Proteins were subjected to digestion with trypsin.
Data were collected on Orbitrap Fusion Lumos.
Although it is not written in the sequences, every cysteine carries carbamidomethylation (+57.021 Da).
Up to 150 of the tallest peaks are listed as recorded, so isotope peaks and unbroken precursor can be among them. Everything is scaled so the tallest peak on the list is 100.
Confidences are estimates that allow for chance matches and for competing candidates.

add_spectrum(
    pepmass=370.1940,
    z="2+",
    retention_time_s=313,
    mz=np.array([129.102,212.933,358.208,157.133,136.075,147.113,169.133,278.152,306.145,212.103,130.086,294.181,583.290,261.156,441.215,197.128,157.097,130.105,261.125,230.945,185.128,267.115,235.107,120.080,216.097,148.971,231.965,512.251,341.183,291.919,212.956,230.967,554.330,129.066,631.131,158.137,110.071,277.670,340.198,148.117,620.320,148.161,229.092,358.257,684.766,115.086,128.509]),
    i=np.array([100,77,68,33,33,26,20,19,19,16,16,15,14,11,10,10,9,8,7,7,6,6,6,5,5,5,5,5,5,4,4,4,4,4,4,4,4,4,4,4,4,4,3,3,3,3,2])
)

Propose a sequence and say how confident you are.
1. GVAAYMK | secure, 98%

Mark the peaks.
129.10	a2
130.09	y1-NH3
130.11	a2 13C
136.08	imm Y
147.11	y1
148.12	y1 13C
157.10	b2
261.13	y2-NH3
278.15	y2
306.15	int. AAY
441.22	y3
512.25	y4
583.29	y5

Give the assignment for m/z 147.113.
The annotation at m/z 147.113 is y1, which stands for the last residue (K), charge 1+.

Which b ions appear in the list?
b2.

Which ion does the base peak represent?
Assignment for m/z 129.102: a2, i.e. the first 2 residues (GV), charge 1+, minus CO.

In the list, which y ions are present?
y1, y2, y3, y4 and y5.